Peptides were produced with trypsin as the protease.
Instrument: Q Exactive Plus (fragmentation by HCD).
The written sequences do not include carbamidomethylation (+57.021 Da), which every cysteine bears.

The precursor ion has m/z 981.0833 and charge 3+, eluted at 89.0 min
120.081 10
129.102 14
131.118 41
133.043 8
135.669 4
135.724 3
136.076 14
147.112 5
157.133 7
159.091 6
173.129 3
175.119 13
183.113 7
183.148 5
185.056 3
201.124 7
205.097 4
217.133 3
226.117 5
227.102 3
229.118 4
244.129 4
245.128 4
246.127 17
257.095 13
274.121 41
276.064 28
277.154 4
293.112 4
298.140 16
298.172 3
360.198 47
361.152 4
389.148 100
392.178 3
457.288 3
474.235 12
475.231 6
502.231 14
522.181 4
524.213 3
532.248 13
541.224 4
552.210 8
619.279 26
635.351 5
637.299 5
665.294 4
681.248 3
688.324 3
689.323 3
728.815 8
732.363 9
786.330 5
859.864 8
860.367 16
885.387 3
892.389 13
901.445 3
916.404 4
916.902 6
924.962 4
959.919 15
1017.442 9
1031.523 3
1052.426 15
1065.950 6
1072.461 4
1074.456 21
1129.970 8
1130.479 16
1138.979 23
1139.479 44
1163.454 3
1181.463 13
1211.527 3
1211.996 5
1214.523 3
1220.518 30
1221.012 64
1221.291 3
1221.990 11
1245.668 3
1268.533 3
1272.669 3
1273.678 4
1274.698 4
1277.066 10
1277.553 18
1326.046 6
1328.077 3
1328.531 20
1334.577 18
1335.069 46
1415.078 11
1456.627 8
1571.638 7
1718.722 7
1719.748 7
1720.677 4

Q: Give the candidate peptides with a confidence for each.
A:
#1 LCDLYENDSIFDKFECCLSGDGQR: near certain

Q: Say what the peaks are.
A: imm F = 120.081, imm C(cam) = 133.043, imm Y = 136.076, int(SI-CO) = 173.129, y(1) = 175.119, int(SI-H2O) = 183.113, int(SI) = 201.124, int(DL) = 229.118, int(DK) = 244.129, a(2) = 246.127, b(2) = 274.121, int(CD) = 276.064, int(LY) = 277.154, int(YE) = 293.112, y(3) = 360.198, a(3) = 361.152, b(3) = 389.148, int(DLY) = 392.178, a(4) = 474.235, b(4) = 502.231, int(YEND) = 522.181, y(5) = 532.248, int(CDLY) = 552.210, y(6) = 619.279, a(5) = 637.299, b(5) = 665.294, y(12)^2+ = 728.815, y(7) = 732.363, y(13)^2+ = 786.330, y(14)^2+ = 859.864, y(14)^2+ isotope = 860.367, y(8) = 892.389, y(15)^2+ = 916.404, y(15)^2+ isotope = 916.902, y(16)^2+ = 959.919, y(17)^2+ = 1017.442, y(9) = 1052.426, y(18)-NH3^2+ = 1065.950, y(18)^2+ = 1074.456, y(19)-H2O^2+ = 1129.970, y(19)-H2O^2+ isotope = 1130.479, y(19)^2+ = 1138.979, y(19)^2+ isotope = 1139.479, y(10)-H2O = 1163.454, y(10) = 1181.463, y(20)-NH3^2+ = 1211.996, y(20)^2+ = 1220.518, y(20)^2+ isotope = 1221.012, y(21)-NH3^2+ = 1268.533, y(22)-NH3^2+ = 1326.046, y(11) = 1328.531, y(22)^2+ = 1334.577, y(22)^2+ isotope = 1335.069, y(12) = 1456.627, y(13) = 1571.638, y(14) = 1718.722

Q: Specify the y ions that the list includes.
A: y1, y3, y5, y6, y7, y8, y9, y10, y11, y12, y13, y14, y15, y16, y17, y18, y19, y20 and y22.

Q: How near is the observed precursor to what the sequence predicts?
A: m/z (calc) = 981.0861; error = -2.8 ppm.